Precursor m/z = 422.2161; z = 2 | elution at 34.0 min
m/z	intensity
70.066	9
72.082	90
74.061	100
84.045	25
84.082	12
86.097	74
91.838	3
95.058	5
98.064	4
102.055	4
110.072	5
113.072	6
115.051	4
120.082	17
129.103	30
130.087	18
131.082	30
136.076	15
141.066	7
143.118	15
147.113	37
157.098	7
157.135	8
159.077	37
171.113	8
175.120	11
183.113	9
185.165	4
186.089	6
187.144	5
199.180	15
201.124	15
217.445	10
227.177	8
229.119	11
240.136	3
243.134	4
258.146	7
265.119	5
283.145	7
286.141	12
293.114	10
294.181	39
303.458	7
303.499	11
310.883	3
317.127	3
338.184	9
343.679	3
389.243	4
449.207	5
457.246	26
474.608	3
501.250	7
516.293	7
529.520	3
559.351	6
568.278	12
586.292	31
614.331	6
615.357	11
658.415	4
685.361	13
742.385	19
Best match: TGVEYFK
Reliability: 99%
Theoretical neutral mass: 842.4174 Da
Intensity explained: 67%
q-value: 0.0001
Precursor neutral mass: 842.418 Da
Assigned peaks:
- 72.082: immonium V
- 74.061: a1
- 84.045: immonium E-H2O
- 84.082: immonium K-NH3
- 102.055: immonium E
- 120.082: immonium F
- 129.103: y1-H2O
- 130.087: y1-NH3
- 131.082: a2
- 136.076: immonium Y
- 141.066: b2-H2O
- 147.113: y1
- 157.098: internal GV
- 159.077: b2
- 201.124: internal VE-CO
- 229.119: internal VE
- 240.136: b3-H2O
- 258.146: b3
- 265.119: internal EY-CO
- 286.141: internal GVE
- 293.114: internal EY
- 294.181: y2
- 449.207: internal GVEY
- 457.246: y3
- 568.278: y4-H2O
- 586.292: y4
- 685.361: y5
- 742.385: y6

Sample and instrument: The material is from Drosophila melanogaster. Recorded for this sample: material: cultured cells; medium: Schneider's Drosophila medium; time: 48 h. The digest was prepared with trypsin. Acquisition: HCD on Q Exactive HF.